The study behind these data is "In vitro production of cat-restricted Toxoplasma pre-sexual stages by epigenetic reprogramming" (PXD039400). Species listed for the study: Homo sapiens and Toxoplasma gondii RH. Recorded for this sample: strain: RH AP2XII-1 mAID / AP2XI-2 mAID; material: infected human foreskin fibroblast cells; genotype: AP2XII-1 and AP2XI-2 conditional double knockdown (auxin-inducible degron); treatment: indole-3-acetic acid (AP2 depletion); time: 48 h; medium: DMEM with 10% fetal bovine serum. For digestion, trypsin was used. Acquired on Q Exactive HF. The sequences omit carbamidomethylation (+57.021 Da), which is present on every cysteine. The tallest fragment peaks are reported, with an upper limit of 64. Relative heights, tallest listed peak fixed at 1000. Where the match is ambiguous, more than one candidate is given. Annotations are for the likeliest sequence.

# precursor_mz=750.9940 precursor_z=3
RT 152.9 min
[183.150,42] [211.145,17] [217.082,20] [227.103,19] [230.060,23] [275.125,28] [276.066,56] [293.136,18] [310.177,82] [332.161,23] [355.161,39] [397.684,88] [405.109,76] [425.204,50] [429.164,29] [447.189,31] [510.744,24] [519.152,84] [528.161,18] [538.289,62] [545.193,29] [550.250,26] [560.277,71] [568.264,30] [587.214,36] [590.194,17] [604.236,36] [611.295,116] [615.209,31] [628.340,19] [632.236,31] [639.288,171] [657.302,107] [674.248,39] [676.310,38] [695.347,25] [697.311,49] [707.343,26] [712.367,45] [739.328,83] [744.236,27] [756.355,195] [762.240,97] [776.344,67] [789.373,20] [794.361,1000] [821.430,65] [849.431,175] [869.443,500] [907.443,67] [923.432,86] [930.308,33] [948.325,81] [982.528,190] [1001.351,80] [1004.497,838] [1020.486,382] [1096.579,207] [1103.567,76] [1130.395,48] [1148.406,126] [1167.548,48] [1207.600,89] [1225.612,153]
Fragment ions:
- 183.150: internal PI-CO
- 211.145: internal PI
- 217.082: b2
- 227.103: internal PE
- 275.125: y2-H2O
- 293.136: y2
- 355.161: internal PEQ
- 397.684: y6^2
- 550.250: y4-H2O
- 568.264: y4
- 590.194: b5
- 639.288: internal PEQFH
- 697.311: y5
- 712.367: internal PIPEQF
- 744.236: b7-H2O
- 762.240: b7
- 776.344: y6-H2O
- 794.361: y6
- 907.443: y7
- 930.308: b8-H2O
- 948.325: b8
- 1001.351: b9-H2O
- 1004.497: y8
- 1103.567: y9
- 1130.395: b10-H2O
- 1148.406: b10
Best hit: TDEEDGDWAEVPIPEQFHH
Certainty: secure
Modifications: none
Calculated monoisotopic mass: 2249.9502 Da
Error: +4.4 ppm
Cleavages seen: 11 of 18
Peptide ends: one end was not made by the enzyme
Order not fixed by the main ion series: T1-D2, E3-D5, G6-D7, A9-E10, Q16-F17